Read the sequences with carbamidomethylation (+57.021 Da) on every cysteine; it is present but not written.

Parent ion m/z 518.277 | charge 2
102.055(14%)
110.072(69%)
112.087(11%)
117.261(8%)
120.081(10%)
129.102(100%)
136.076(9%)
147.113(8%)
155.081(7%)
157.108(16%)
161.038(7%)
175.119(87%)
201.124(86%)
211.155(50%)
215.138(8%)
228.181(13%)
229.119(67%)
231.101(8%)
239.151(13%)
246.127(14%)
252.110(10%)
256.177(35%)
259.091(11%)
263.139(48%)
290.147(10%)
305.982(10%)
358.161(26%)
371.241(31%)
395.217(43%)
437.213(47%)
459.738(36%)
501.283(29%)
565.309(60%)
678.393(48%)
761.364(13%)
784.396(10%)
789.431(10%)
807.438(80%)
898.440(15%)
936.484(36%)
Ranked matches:
- VEELKFDR - secure, 99%
Chemical formula: C46H74N12O15; Monoisotopic mass: 1034.5397 Da; Matched intensity: 58%; Source protein: Protein HTATIP2 (HTATIP2, Q9BUP3); Protein positions: 154-161; Neutral mass: 1034.539 Da; Order not fixed by the main ion series: none
What each peak is:
mz,ion
102.055,imm(E)
112.087,imm(R-NH3)
120.081,imm(F)
157.108,y1-H2O
175.119,y1
201.124,a2
229.119,b2
259.091,internal EE
290.147,y2
358.161,b3
395.217,y6-H2O++
437.213,y3
459.738,y7-H2O++
565.309,y4
678.393,y5
789.431,y6-H2O
807.438,y6
936.484,y7

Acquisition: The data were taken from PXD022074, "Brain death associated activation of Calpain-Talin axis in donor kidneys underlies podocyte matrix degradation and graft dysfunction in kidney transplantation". Sample from Homo sapiens. Sample conditions: run type: fraction series; material: kidney cortex biopsy, pooled; fraction: gel slice 18. Peptides were generated by digestion with trypsin. Run on Q Exactive HF.